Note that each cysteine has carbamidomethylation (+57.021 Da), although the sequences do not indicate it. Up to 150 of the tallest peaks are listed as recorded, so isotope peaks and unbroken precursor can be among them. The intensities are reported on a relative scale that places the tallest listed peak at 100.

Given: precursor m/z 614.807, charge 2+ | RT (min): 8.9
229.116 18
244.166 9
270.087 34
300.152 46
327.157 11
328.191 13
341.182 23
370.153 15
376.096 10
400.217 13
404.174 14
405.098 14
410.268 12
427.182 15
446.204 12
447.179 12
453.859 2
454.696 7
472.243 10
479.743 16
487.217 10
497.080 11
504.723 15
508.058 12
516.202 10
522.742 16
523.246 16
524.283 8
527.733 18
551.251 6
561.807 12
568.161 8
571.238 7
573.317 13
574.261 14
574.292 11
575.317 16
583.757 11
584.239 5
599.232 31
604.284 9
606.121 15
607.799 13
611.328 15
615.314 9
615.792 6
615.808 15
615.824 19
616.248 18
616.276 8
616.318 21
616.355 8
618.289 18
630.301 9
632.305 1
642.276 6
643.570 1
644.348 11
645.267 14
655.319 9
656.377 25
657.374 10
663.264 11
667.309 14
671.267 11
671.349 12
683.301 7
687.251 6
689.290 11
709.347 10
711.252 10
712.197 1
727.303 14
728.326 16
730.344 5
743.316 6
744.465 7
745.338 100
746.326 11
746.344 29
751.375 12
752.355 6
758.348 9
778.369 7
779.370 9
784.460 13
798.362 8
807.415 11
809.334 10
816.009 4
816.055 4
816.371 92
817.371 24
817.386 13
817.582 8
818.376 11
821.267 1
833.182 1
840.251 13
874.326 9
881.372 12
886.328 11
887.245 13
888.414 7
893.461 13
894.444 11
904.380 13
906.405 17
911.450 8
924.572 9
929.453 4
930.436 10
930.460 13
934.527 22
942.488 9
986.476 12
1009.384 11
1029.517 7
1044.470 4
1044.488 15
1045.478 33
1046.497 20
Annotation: 745.338 y7, 816.371 y8, 300.152 b3, 746.344 y7 iso1, 817.371 y8 iso1, 522.742 y10^2, 523.246 y10^2 iso1, 1044.488 y10, 818.376 y8 iso2, 472.243 y4, 798.362 y8-18, 911.450 y9-18, 929.453 y9
Rank 1: ALDLAGDTTSHK
Match confidence: very likely, 90%
PTMs: none | Formula: C51H85N15O20 | Monoisotopic mass: 1227.6095 Da | Cleavages seen: 5 of 11 | Residues the ladder does not order: A1-L2, G6-T8, T9-K12

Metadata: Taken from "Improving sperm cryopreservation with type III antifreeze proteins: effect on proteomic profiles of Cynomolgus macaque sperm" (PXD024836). The sample: organism: Macaca fascicularis; material: sperm. Enzymatic digestion was performed using trypsin. Instrument = timsTOF Pro.